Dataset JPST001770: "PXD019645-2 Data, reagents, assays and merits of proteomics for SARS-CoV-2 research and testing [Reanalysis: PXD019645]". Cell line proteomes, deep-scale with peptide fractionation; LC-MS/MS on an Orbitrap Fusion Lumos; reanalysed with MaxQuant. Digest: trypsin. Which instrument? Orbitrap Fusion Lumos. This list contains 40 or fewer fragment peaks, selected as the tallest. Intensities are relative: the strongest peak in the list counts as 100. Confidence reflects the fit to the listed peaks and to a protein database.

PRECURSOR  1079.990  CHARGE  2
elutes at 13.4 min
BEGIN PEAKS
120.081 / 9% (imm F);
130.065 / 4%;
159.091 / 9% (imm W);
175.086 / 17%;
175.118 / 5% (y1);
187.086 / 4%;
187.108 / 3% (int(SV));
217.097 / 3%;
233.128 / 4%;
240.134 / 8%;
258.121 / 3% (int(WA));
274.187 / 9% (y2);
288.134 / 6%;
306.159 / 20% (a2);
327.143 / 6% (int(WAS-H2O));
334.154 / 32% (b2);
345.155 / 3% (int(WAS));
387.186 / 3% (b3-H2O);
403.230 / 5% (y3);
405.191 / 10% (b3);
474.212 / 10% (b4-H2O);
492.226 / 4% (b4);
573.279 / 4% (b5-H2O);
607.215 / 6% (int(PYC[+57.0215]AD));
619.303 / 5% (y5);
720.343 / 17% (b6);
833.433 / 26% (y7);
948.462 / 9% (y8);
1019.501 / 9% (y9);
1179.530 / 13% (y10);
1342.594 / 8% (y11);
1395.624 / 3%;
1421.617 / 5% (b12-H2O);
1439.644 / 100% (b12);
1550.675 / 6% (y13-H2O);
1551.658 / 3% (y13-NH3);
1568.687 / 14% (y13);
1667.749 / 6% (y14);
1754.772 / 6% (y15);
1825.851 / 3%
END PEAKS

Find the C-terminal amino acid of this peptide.
Arginine, i.e. R.

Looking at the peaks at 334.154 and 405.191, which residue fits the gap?
With a residue mass of 71.037, alanine (A) matches the gap of 71.037.

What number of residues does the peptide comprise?
18 amino acid residues.

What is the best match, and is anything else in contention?
FWASVEPYC[+57.0215]ADITSEEVR (99%)

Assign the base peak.
Ion: b12. m/z: 1439.644. Corresponds to the first 12 residues (FWASVEPYCADI), charge 1+.

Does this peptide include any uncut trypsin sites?
None.

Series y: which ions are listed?
y1, y2, y3, y5, y7, y8, y9, y10, y11, y13, y14 and y15.

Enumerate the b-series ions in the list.
b2, b3, b4, b6 and b12.